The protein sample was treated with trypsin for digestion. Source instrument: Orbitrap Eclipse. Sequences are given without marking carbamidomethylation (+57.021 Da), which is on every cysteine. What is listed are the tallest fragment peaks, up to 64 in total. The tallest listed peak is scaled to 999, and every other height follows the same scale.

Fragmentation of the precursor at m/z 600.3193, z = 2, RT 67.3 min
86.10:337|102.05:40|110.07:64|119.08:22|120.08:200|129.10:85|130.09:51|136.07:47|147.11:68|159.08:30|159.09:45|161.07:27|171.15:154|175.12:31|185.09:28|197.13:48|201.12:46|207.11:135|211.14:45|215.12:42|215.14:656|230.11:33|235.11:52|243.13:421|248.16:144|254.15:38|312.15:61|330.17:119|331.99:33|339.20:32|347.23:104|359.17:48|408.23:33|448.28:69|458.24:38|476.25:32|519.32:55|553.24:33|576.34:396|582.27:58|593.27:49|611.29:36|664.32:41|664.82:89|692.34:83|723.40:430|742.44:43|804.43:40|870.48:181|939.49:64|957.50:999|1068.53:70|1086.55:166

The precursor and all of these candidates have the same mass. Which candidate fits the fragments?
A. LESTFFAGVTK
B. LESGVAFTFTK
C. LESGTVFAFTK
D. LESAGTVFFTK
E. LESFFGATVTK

E, LESFFGATVTK.

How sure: 99%
Peaks accounted for: 957.50 y9; 215.14 a2; 723.40 y7; 243.13 b2; 576.34 y6; 86.10 imm(L/I); 120.08 imm(F); 870.48 y8; 1086.55 y10; 248.16 y2; 207.11 internal SF-CO; 330.17 b3; 347.23 y3; 129.10 y1-H2O; 1068.53 y10-H2O; 448.28 y4; 147.11 y1; 939.49 y9-H2O; 312.15 b3-H2O; 519.32 y5; 235.11 internal SF; 130.09 y1-NH3; 201.12 internal TV; 102.05 imm(E); 230.11 internal GAT